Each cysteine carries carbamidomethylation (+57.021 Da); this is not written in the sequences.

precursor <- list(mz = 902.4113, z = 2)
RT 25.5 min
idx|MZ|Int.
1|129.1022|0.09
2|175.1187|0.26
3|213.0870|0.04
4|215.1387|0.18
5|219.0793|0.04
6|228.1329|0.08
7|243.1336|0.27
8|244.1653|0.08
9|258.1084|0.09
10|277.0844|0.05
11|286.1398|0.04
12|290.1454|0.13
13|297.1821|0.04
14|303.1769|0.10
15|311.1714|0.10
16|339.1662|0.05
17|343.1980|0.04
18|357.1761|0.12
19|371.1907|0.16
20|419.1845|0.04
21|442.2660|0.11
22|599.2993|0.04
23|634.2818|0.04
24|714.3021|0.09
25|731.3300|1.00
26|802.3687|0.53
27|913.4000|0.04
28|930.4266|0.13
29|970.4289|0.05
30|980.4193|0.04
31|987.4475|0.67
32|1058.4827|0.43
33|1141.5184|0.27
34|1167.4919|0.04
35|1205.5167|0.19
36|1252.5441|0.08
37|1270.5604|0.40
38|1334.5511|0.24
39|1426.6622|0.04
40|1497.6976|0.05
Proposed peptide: LEAGVEM(ox)AGQAPSQEDR - almost certain, 99%
Mods: oxidation on M7
Elemental formula: C72H118N22O30S
Monoisotopic mass: 1802.8105 Da
Protein: Talin-1 (TLN1, Q9Y490)
Residues: 1282-1298
Protein's organism: Homo sapiens
Precursor neutral mass: 1802.808 Da
Annotation:
y1 175.1187
a2 215.1387
internal M(ox)A 219.0793
internal AGV 228.1329
b2 243.1336
internal QE 258.1084
internal EM(ox) 277.0844
internal GVE 286.1398
y2 290.1454
a4 343.1980
internal EAGV 357.1761
b4 371.1907
y3 419.1845
b6 599.2993
y5 634.2818
y6-NH3 714.3021
y6 731.3300
y7 802.3687
y8-NH3 913.4000
y8 930.4266
y9-NH3 970.4289
y9 987.4475
y10 1058.4827
y11-CH4SO 1141.5184
y11 1205.5167
y12-CH4SO 1270.5604
y12 1334.5511
y15-CH4SO 1497.6976

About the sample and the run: The biological source of the sample is Homo sapiens. The sample: clinical group: rheumatoid arthritis; material: CD8+ T cells; method: LC-MS/MS Q Exactive. MS/MS fragmentation: HCD.